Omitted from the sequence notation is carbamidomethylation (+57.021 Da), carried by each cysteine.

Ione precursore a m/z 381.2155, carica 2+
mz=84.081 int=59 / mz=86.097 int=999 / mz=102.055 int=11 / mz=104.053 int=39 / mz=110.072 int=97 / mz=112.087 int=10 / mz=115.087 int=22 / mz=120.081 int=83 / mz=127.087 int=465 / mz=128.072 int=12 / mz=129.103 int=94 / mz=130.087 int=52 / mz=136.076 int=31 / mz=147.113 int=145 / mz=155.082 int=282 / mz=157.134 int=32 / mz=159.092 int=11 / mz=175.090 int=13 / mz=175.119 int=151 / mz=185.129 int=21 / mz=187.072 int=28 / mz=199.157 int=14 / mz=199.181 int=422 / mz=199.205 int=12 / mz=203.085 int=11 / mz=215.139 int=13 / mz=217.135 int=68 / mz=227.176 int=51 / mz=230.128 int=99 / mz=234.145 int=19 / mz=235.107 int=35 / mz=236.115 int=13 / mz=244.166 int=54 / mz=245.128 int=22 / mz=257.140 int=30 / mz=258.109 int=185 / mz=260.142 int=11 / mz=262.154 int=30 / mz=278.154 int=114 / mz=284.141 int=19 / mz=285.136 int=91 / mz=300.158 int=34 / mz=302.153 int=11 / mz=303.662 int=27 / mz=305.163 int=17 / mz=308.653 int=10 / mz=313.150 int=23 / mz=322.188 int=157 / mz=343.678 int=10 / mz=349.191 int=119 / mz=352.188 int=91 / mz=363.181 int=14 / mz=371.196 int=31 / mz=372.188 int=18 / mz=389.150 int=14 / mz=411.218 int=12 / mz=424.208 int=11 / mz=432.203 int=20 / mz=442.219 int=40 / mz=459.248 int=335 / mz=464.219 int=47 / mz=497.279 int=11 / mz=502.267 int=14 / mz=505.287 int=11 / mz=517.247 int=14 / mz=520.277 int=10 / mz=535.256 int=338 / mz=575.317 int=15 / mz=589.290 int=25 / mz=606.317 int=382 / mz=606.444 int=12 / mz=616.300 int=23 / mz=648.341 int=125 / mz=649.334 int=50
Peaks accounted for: 147.113 -> y1+ | 278.154 -> y2+ | 349.191 -> y3+ | 464.219 -> y4+ | 535.256 -> y5+ | 648.341 -> y6+ | 227.176 -> b2+ | 129.103 -> y1-H2O+ | 130.087 -> y1-NH3+ | 260.142 -> y2-H2O+ | 517.247 -> y5-H2O+ | 199.181 -> a2+ | 157.134 -> internal IA-CO | 175.090 -> internal AM-CO | 185.129 -> internal IA | 187.072 -> internal AD | 203.085 -> internal AM | 258.109 -> internal ADA | 300.158 -> internal IAD | 371.196 -> internal IADA | 389.150 -> internal ADAM | 84.081 -> imm K-NH3 | 86.097 -> imm L/I | 104.053 -> imm M
Peptide: LIADAMK (confidence 99%)
Modified residues: none | Calculated mass: 760.4153 Da | Matched intensity: 50% | Backbone bonds with an ion: 6 of 6 | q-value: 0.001 | Source protein: Heat shock protein 60 (101741707, A0A8R2AFV9) | Observed mass: 760.416 Da

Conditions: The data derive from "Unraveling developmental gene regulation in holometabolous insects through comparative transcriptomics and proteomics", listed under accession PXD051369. The sample was taken from Bombyx mori. Sample details: material: whole animal; time: pupa, day 3 post-pupation; stage: pupa. Proteolytic enzyme: trypsin. Instrument and fragmentation method: Orbitrap Exploris 480, HCD.